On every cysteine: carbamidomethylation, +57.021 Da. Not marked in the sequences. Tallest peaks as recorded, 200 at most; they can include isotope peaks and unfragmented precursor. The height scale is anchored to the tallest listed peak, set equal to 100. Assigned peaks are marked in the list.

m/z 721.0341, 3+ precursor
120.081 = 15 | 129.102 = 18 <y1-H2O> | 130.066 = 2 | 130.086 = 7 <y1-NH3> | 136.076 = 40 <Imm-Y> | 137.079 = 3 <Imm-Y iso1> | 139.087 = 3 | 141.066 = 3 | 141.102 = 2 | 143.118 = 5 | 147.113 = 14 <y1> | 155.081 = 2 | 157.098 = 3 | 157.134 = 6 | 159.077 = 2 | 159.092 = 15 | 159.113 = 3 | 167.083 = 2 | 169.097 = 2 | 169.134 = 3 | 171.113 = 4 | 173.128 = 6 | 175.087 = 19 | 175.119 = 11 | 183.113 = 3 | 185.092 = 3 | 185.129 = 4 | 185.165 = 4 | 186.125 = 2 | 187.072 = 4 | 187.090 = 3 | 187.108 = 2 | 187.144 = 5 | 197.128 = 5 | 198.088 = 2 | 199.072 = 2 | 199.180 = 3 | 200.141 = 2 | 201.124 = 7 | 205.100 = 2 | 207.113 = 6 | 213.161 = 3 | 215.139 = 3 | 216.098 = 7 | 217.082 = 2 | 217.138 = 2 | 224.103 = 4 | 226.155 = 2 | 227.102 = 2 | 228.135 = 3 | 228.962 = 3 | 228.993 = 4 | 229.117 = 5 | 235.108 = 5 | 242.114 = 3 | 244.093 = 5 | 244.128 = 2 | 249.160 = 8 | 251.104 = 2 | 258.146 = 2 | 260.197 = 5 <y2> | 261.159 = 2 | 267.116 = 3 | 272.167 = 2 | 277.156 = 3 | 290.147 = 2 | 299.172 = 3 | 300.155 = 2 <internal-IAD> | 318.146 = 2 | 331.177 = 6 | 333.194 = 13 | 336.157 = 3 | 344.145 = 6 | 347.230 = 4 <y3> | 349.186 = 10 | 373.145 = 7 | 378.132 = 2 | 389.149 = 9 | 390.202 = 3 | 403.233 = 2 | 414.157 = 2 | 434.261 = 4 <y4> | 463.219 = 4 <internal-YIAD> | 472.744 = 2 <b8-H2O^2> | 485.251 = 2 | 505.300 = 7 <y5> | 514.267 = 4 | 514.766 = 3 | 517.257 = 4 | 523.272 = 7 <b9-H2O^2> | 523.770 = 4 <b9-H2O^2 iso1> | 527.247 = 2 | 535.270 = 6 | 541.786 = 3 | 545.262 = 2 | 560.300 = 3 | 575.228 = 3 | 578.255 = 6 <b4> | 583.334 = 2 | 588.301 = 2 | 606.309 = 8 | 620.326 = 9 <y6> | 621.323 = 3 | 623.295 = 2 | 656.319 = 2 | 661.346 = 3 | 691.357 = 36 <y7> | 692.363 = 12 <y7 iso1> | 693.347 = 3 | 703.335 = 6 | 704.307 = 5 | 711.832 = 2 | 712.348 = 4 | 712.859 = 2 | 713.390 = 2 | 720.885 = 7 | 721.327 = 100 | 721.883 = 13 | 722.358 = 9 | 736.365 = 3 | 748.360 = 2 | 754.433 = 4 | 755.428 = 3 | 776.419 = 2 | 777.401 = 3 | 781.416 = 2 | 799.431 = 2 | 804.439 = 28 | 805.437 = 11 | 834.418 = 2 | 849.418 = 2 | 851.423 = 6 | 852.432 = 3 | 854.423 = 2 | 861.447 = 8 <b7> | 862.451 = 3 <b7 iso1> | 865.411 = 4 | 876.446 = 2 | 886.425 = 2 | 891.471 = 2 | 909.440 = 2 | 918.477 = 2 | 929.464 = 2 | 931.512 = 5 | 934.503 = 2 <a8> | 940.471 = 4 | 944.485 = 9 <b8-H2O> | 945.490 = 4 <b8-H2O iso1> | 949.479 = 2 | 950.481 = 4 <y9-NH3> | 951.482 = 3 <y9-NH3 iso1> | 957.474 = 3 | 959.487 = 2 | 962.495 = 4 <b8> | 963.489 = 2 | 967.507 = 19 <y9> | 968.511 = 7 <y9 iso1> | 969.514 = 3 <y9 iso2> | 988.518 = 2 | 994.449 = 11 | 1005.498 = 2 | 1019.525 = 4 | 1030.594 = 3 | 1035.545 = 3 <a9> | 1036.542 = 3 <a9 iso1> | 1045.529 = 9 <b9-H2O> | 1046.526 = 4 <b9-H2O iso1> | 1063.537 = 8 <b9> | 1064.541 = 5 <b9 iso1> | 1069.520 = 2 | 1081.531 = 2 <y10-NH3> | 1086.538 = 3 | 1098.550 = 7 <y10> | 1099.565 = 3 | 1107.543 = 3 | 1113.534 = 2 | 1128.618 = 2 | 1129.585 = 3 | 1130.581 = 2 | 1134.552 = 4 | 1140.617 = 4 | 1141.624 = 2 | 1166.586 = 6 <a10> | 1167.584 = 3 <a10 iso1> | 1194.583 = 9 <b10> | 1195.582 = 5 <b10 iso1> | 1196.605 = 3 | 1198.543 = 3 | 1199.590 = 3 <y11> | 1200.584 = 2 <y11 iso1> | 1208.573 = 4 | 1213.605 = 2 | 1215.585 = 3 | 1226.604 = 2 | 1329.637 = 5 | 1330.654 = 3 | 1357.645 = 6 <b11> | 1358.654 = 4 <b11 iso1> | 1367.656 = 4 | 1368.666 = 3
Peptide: YREEIIGTTMYIADASSIK
Match probability: 0.99
Mods: none
Theoretical neutral mass: 2160.0773 Da
Cleavages seen: 13 of 18
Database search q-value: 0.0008
Observed mass: 2160.080 Da
Stretches of unproven order: Y1-E4, I5-G7

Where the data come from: Recorded for this sample: organism: Metallosphaera javensis and Candidatus Micrarchaeota ARM-1; material: whole cells; treatment: co-culture with symbiont ARM-1. Protease: trypsin. Spectra were acquired by HCD fragmentation; the instrument was Orbitrap Exploris 480.